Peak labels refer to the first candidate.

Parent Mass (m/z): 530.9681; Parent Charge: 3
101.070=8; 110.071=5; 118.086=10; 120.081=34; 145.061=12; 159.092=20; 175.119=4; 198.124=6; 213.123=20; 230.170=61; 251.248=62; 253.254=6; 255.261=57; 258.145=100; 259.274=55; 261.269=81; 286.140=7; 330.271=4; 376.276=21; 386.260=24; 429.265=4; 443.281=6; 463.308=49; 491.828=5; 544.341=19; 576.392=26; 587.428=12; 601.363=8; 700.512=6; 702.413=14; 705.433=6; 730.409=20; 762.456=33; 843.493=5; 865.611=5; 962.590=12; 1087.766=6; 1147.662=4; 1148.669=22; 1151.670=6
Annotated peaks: Imm-Q at 101.07 | y1 at 118.09 | Imm-F at 120.08 | tag ion at 230.17 | b5++ at 491.83 | b1 at 587.43 | b2 at 700.51
Shortlist:
1. [+229.1629]-K[+229.1629]LPGQFDNDV (90%)
PTMs: a TMT 6/10/11-plex tag on the N-terminus and a TMT 6/10/11-plex tag on K1; Calculated monoisotopic mass: 1589.8819 Da; Precursor error: +0.4 ppm; Intensity explained: 16%; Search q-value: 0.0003; Protein match: Cytochrome b-c1 complex subunit 8 (MGAL_10B082329, A0A8B6EZJ9); Position in protein: 74-83; Species: Mytilus galloprovincialis

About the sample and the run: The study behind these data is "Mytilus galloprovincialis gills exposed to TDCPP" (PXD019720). Sampled organism(s): Mytilus galloprovincialis. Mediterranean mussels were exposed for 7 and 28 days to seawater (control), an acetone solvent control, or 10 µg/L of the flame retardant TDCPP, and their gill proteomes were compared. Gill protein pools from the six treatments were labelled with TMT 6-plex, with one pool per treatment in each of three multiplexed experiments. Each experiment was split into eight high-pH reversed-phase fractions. Recorded for this sample: run type: fraction series; material: gills; mixed conditions: control, solvent control (acetone) and TDCPP 10 µg/L at 7 and 28 days; extract: high pH reversed-phase peptide fraction; fraction: fraction 4. Protease used: trypsin. MS instrument: LTQ Orbitrap Elite.